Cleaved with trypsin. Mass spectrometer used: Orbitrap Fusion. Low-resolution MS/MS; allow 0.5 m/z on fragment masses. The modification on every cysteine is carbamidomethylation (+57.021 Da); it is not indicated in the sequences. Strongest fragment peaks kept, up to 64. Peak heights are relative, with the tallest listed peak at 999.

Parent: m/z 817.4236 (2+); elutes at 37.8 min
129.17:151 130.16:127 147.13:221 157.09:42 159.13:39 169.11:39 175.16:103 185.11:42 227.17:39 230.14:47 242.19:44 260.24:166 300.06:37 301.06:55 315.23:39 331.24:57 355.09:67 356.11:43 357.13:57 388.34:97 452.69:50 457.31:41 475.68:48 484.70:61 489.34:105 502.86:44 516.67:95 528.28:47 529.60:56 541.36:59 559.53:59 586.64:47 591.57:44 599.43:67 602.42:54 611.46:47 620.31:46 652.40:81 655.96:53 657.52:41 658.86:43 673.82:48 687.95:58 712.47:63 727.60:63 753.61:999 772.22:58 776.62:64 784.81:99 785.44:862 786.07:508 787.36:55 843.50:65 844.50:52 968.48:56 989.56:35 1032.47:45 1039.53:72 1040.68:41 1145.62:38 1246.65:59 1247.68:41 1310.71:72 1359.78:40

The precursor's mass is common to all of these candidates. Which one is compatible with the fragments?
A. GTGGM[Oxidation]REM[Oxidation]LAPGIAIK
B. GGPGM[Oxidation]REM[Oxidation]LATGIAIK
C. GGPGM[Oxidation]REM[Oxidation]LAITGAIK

GGPGM[Oxidation]REM[Oxidation]LAITGAIK, labeled C.

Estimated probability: 99%
Fragment annotation: 129.17 y1-18, 147.13 y1, 242.19 y2-18, 260.24 y2, 331.24 y3, 388.34 y4, 489.34 y5, 516.67 b10^2+, 602.42 y6, 652.40 b13^2+, 1032.47 b10, 1145.62 b11, 1246.65 b12, 1247.68 b12 isotope